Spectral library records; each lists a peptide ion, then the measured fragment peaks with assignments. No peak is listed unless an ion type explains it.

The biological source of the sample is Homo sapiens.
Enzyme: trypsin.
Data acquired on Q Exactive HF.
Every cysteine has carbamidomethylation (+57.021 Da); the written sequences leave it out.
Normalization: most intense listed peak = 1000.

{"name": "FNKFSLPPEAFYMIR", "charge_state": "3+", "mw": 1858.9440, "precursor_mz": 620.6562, "MZ": [102.055,120.081,136.076,158.092,175.119,195.113,199.108,217.135,227.103,243.146,245.094,245.130,262.118,271.176,283.143,288.203,298.140,324.156,419.243,476.286,513.753,519.268,537.280,562.284,582.308,624.313,719.386,720.376,721.364,729.375,737.390,800.414,911.440,929.451,1026.507,1123.556], "relInt": [41,1000,65,31,273,167,109,39,187,54,28,30,62,49,37,54,144,110,159,33,202,32,29,378,406,33,48,32,56,416,166,515,130,308,861,114], "assignment": ["imm E","imm F","imm Y","y1-NH3+","y1+","internal-PP","internal-PE-CO","internal-MI-CO","internal-PE","internal-NK","b2-NH3+","internal-MI","b2+","y2-NH3+","y4-NH3++","y2+","internal-PEA","internal-PPE","y3+","internal-KFSL","y8++","b4-H2O+","b4+","y9++","y4+","b5+","b6-H2O+","b6-NH3+","b12++","y5+","b6+","y6+","y7-H2O+","y7+","y8+","y9+"]}
Reliability: 99%

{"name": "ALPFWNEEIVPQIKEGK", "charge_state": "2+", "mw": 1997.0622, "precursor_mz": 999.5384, "MZ": [129.103,147.114,157.134,159.092,217.134,242.151,245.128,282.180,333.176,339.202,431.208,461.270,545.247,799.464,803.328,898.522,907.475,1011.602,1140.653,1383.737], "relInt": [105,52,64,72,278,56,292,55,64,92,63,205,86,1000,95,121,326,66,125,80], "assignment": ["y1-H2O+","y1+","a2+","imm W","internal-PF-CO","internal-QI","internal-PF","b3+","y3+","internal-PQI","internal-PFW","y4+","internal-PFWN","y7+","internal-PFWNEE","y8+","y15++","y9+","y10+","y12+"]}
Reliability: 99%

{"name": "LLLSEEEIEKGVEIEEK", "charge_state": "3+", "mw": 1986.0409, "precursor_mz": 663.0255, "MZ": [102.056,129.103,130.086,147.113,173.128,183.113,199.181,201.124,217.082,227.175,243.133,258.146,259.093,276.154,346.125,372.176,387.186,388.134,405.199,459.211,475.167,518.284,716.367,746.380,771.875,780.882,803.418,824.403,880.945,928.473,931.508,1042.522,1060.548,1173.624], "relInt": [79,456,151,241,134,28,1000,36,53,489,37,162,82,163,45,30,43,34,49,28,100,91,81,40,33,95,211,296,320,45,110,28,129,104], "assignment": ["imm E","y1-H2O+","y1-NH3+","y1+","internal-LS-CO","internal-LS-H2O","a2+","internal-LS","internal-SE","b2+","internal-EI","y2-H2O+","internal-EE","y2+","internal-SEE","internal-EEI","y3-H2O+","internal-EEE","y3+","internal-LSEE","internal-SEEE","y4+","y12++","y6+","y13-H2O++","y13++","y7+","y14++","y15++","y16-H2O++","y8+","y9-H2O+","y9+","y10+"]}
Reliability: 90%

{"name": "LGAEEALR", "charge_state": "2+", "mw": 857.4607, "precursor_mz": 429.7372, "MZ": [101.071,102.056,129.066,143.118,158.092,171.113,173.093,175.119,185.128,201.087,242.150,271.178,288.201,342.211,359.241,470.276,488.282,599.316,617.325,688.361,727.365,728.358,745.384], "relInt": [23,54,17,151,52,355,109,277,14,58,65,19,28,18,162,17,271,74,278,317,22,27,1000], "assignment": ["internal-GA-CO","imm E","internal-GA","a2+","y1-NH3+","b2+","internal-AE-CO","y1+","internal-AL","internal-AE","b3+","y2-NH3+","y2+","y3-NH3+","y3+","y4-H2O+","y4+","y5-H2O+","y5+","y6+","y7-H2O+","y7-NH3+","y7+"]}
Reliability: 99%